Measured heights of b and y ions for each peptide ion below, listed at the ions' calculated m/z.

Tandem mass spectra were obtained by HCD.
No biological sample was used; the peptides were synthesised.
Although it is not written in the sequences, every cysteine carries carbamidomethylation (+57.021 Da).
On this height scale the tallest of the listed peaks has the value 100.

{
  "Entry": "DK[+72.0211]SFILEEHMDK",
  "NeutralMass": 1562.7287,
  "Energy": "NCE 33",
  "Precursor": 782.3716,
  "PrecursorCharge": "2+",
  "mz": [147.113, 262.140, 316.150, 393.180, 403.182, 530.239, 659.282, 776.419, 788.324, 901.408, 1014.492, 1161.561, 1248.593],
  "RelativeIntensity": [27, 13, 100, 20, 66, 56, 29, 7, 32, 97, 59, 45, 100],
  "assignment": ["y1", "y2", "b2", "y3", "b3", "y4", "y5", "b6", "y6", "y7", "y8", "y9", "y10"]
}

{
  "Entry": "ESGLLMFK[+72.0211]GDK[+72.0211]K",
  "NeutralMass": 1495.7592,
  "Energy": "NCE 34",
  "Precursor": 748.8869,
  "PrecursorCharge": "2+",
  "mz": [147.113, 217.082, 274.103, 387.187, 499.255, 500.271, 555.797, 612.339, 997.502, 1110.586, 1223.670],
  "RelativeIntensity": [1, 1, 25, 53, 4, 11, 2, 1, 100, 36, 6],
  "assignment": ["y1", "b2", "b3", "b4", "y7++", "b5", "y8++", "y9++", "y7", "y8", "y9"]
}

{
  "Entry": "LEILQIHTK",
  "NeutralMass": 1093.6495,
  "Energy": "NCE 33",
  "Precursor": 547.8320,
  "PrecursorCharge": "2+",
  "mz": [147.113, 243.134, 248.160, 313.685, 356.218, 370.227, 385.219, 426.769, 469.302, 491.290, 498.303, 597.361, 626.362, 710.445, 739.446, 847.504, 852.530, 948.551, 981.573],
  "RelativeIntensity": [5, 100, 12, 1, 18, 4, 36, 6, 2, 3, 21, 3, 33, 1, 62, 1, 65, 1, 19],
  "assignment": ["y1", "b2", "y2", "y5++", "b3", "y6++", "y3", "y7++", "b4", "y8++", "y4", "b5", "y5", "b6", "y6", "b7", "y7", "b8", "y8"]
}

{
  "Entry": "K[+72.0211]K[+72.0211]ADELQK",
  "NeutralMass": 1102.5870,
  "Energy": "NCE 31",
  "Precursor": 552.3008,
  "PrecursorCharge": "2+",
  "mz": [147.113, 275.171, 352.185, 358.677, 388.255, 401.239, 415.219, 452.243, 472.277, 517.298, 587.304, 632.325, 703.362, 716.346, 829.430, 903.478, 957.489],
  "RelativeIntensity": [72, 20, 2, 1, 13, 44, 6, 6, 13, 23, 13, 14, 100, 24, 11, 37, 3],
  "assignment": ["y1", "y2", "y6++", "b5++", "y3", "b2", "b6++", "y7++", "b3", "y4", "b4", "y5", "y6", "b5", "b6", "y7", "b7"]
}

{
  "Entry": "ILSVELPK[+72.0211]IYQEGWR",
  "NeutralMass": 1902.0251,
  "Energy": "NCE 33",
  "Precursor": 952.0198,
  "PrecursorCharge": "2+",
  "mz": [175.119, 227.175, 314.207, 361.198, 413.276, 418.220, 542.318, 547.262, 624.822, 655.403, 675.321, 681.364, 838.384, 951.468, 952.571, 1151.584, 1248.637, 1361.721, 1490.764, 1589.832, 1676.864],
  "RelativeIntensity": [4, 9, 7, 1, 1, 7, 5, 3, 13, 1, 3, 2, 14, 11, 1, 5, 100, 19, 18, 3, 7],
  "assignment": ["y1", "b2", "b3", "y2", "b4", "y3", "b5", "y4", "y9++", "b6", "y5", "y10++", "y6", "y7", "b8", "y8", "y9", "y10", "y11", "y12", "y13"]
}

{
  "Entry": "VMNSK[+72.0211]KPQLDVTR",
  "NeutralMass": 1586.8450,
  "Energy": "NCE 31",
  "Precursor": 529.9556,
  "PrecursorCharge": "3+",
  "mz": [175.119, 231.116, 302.177, 375.235, 380.705, 414.732, 429.231, 432.191, 478.780, 490.262, 578.838, 603.346, 622.354, 679.375, 731.405, 744.896, 760.402, 828.457, 956.552, 1156.668, 1243.700],
  "RelativeIntensity": [16, 16, 2, 9, 3, 7, 1, 2, 13, 10, 5, 13, 12, 70, 3, 22, 1, 100, 18, 1, 2],
  "assignment": ["y1", "b2", "y5++", "y3", "b6++", "y7++", "b7++", "b4", "y8++", "y4", "y9++", "y5", "y10++", "y11++", "y6", "y12++", "b6", "y7", "y8", "y9", "y10"]
}

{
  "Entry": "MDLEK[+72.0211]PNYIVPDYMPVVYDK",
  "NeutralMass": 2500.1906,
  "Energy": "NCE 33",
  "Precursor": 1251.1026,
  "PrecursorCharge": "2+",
  "mz": [147.113, 247.075, 262.140, 360.159, 425.203, 489.201, 524.271, 689.317, 720.393, 851.433, 1014.496, 1063.476, 1226.576, 1325.645, 1438.729, 1812.888],
  "RelativeIntensity": [9, 29, 13, 26, 31, 24, 26, 9, 100, 15, 14, 7, 100, 23, 8, 13],
  "assignment": ["y1", "b2", "y2", "b3", "y3", "b4", "y4", "b5", "y6", "y7", "y8", "b8", "y10", "y11", "y12", "y15"]
}

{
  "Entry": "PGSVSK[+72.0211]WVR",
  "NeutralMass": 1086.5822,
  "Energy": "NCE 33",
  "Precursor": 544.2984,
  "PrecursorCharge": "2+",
  "mz": [155.081, 175.119, 242.114, 274.187, 341.182, 374.211, 423.745, 428.214, 460.267, 628.330, 660.383, 747.415, 814.409, 846.483, 933.515, 990.537],
  "RelativeIntensity": [23, 21, 22, 5, 3, 2, 1, 1, 10, 5, 20, 62, 1, 18, 40, 100],
  "assignment": ["b2", "y1", "b3", "y2", "b4", "y5++", "y6++", "b5", "y3", "b6", "y4", "y5", "b7", "y6", "y7", "y8"]
}

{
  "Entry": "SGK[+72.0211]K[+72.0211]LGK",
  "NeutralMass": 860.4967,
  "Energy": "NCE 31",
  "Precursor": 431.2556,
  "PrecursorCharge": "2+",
  "mz": [145.061, 147.113, 204.134, 317.218, 345.177, 359.229, 387.740, 517.334, 545.293, 658.377, 717.451, 774.472],
  "RelativeIntensity": [30, 100, 74, 32, 44, 21, 19, 70, 13, 2, 39, 27],
  "assignment": ["b2", "y1", "y2", "y3", "b3", "y5++", "y6++", "y4", "b4", "b5", "y5", "y6"]
}

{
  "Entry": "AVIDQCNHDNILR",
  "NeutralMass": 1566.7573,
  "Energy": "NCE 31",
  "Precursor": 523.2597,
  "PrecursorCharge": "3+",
  "mz": [171.113, 175.119, 284.197, 288.203, 384.212, 401.287, 515.330, 521.248, 585.278, 630.357, 642.791, 697.330, 699.333, 767.416, 881.459, 1041.489, 1053.442, 1169.548],
  "RelativeIntensity": [53, 86, 6, 15, 10, 4, 26, 20, 100, 16, 67, 1, 80, 20, 21, 6, 5, 1],
  "assignment": ["b2", "y1", "b3", "y2", "y6++", "y3", "y4", "y8++", "y9++", "y5", "y10++", "b12++", "y11++", "y6", "y7", "y8", "b9", "y9"]
}